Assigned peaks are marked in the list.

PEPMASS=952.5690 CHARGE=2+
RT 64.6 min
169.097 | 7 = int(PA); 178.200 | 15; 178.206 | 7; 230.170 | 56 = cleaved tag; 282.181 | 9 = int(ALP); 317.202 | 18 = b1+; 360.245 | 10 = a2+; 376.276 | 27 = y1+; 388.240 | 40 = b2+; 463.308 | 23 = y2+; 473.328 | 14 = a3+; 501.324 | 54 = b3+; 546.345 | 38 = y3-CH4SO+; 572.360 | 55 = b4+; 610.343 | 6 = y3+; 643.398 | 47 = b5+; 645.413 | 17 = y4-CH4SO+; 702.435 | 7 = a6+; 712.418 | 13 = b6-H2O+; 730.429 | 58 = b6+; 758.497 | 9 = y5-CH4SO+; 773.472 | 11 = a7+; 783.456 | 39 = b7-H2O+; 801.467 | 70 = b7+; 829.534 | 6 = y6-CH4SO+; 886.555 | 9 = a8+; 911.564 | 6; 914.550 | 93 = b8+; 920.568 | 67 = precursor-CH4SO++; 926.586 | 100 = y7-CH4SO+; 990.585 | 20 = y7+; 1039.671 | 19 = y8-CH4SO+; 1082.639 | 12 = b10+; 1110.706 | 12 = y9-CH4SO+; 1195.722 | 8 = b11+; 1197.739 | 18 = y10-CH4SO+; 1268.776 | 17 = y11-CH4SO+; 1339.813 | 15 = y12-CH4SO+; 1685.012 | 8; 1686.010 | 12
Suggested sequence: [+229.1629]-SALAASALPALVM[+15.9949]SK[+229.1629]
Reliability: 99%
Modifications: a TMT 6/10/11-plex tag on the N-terminus, oxidation on M13 and a TMT 6/10/11-plex tag on K15 | Precursor mass error: +0.9 ppm | Share of listed intensity explained: 96% | Bond coverage: 13 of 14 | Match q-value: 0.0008 | Protein match: Large ribosomal subunit protein uL4 (Rpl4, Q9D8E6) | Position in protein: 126-140 | Organism: Mus musculus | Observed mass: 1903.123 Da | Specificity: one end was not made by the enzyme

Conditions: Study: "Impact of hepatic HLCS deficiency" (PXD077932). Derived from Mus musculus. Experimental condition: run type: fraction series; material: liver; genotype: Hlcs floxed; time: 24 h fasted; tmt mix: eGFP-injected control and iCre-injected Hlcs liver knockout; fraction: 12. Digestion protease: trypsin. Fragmentation was carried out by HCD, with Orbitrap Fusion Lumos as the instrument.